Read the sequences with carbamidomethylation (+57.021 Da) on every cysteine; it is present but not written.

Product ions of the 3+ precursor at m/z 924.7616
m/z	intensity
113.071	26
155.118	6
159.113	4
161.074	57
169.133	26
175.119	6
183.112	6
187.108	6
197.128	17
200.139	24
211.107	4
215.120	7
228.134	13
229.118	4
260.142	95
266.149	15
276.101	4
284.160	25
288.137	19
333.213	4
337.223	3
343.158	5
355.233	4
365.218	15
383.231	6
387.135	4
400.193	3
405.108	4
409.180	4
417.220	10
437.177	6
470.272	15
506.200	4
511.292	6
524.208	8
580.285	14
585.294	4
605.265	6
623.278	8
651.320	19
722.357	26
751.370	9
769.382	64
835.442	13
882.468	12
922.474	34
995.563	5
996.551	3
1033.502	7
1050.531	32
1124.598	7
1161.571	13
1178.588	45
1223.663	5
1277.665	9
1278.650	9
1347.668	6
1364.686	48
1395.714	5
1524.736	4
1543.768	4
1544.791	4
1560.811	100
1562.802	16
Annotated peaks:
200.139,a2
211.107,b2-NH3
228.134,b2
333.213,y3
343.158,b3
470.272,y4
585.294,y5
751.370,y7-H2O
769.382,y7
882.468,y8
995.563,y9
1124.598,y10
1223.663,y11
1395.714,y13
1524.736,y14
Peptide: NLDECLEGAM(+15.99)VEGDVELLPSDHSVK - 0.99
Chemical formula: C115H186N30O45S2 | Monoisotopic mass: 2771.2630 Da | Precursor mass error: -0.0 ppm | Explained intensity: 18% | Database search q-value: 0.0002 | Neutral mass: 2771.263 Da

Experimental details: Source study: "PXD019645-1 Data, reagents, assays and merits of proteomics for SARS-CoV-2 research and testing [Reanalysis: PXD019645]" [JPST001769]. The data also served to build spectral libraries for DIA and PRM assays of SARS-CoV-2 proteins. The digesting enzyme was trypsin. The spectra were recorded on Orbitrap Fusion Lumos.